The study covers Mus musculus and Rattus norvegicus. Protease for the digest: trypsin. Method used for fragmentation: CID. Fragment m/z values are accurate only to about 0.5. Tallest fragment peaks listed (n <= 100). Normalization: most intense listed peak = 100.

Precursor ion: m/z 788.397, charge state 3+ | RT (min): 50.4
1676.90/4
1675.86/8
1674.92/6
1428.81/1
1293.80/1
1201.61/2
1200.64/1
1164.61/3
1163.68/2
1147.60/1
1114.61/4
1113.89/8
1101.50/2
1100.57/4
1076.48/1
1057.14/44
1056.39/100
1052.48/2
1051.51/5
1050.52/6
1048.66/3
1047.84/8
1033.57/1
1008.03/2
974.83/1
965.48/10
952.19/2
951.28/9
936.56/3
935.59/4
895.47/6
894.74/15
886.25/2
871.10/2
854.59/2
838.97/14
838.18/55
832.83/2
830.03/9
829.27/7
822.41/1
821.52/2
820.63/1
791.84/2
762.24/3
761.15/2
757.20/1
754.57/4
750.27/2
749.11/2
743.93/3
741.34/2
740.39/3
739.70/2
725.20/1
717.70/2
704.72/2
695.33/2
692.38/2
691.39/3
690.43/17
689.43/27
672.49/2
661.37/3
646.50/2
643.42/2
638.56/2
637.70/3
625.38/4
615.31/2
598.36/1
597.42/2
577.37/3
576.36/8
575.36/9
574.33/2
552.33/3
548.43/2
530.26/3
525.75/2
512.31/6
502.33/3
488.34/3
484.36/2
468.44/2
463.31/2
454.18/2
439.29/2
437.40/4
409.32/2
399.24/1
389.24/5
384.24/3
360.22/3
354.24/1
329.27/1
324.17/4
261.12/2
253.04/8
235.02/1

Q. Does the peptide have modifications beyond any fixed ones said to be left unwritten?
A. None to report.

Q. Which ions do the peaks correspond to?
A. 488.34 -> y4; 575.36 -> y5 +S; 690.43 -> y6 +D; 935.59 -> y8 +NM; 468.44 -> y8(2+); 1050.52 -> y9 +D; 1163.68 -> y10 +I; 646.50 -> y11(2+) +Q; 1674.92 -> y15; 838.18 -> y15(2+); 894.74 -> y16(2+) +I; 951.28 -> y17(2+) +L; 1056.39 -> y19(2+) +PL; 1113.89 -> y20(2+) +D; 253.04 -> b2 +HD; 689.43 -> b6; 1200.64 -> b11; 691.39 -> y6 isotope; 936.56 -> y8 isotope; 1051.51 -> y9 isotope; 1675.86 -> y15 isotope

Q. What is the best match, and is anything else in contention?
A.
  HDPLLIPGNDQIDNMDSNVKK - 99%

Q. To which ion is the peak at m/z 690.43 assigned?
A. Ion y6 is the peak at m/z 690.43: the last 6 residues (DSNVKK), charge 1+.

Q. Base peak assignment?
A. That peak, m/z 1056.39, is y19(2+): the last 19 residues (PLLIPGNDQIDNMDSNVKK), charge 2+.